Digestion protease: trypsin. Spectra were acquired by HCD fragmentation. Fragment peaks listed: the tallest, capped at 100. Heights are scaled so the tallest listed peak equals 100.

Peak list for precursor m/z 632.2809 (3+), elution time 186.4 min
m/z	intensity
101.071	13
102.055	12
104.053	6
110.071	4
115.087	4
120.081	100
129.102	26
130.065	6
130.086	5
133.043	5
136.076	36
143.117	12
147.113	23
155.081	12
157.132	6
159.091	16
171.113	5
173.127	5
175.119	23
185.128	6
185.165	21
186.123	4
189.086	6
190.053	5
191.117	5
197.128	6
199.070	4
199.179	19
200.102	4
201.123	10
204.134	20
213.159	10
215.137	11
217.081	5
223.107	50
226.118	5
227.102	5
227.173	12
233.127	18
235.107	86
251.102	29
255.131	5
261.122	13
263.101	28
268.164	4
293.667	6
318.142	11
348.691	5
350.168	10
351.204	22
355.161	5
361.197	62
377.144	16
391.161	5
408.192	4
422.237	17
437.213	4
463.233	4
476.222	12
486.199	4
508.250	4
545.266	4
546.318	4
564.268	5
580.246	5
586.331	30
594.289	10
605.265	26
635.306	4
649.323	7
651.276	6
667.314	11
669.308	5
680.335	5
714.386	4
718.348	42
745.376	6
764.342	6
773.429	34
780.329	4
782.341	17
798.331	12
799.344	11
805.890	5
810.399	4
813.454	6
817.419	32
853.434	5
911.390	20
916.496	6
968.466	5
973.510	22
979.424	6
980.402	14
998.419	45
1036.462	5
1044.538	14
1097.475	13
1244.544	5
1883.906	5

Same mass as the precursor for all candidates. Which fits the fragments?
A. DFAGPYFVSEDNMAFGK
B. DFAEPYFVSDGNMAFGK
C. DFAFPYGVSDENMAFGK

Choice A, DFAGPYFVSEDNMAFGK. How many b and y ions match? 14 for A, 6 for B and 10 for C.

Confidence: 99%
Matched peaks: imm E 102.055, imm M 104.053, imm F 120.081, y1-H2O+ 129.102, y1-NH3+ 130.086, imm Y 136.076, y1+ 147.113, y2-H2O+ 186.123, y2+ 204.134, int(AGP) 226.118, a2+ 235.107, b2+ 263.101, int(GPY) 318.142, y3+ 351.204, b4+ 391.161, int(PYF) 408.192, y4+ 422.237, int(PYFVS) 594.289, b6+ 651.276, y6+ 667.314, y7-H2O+ 764.342, b7-H2O+ 780.329, y7+ 782.341, b7+ 798.331, y8+ 911.390, y9-H2O+ 980.402, y9+ 998.419, y10+ 1097.475, y11+ 1244.544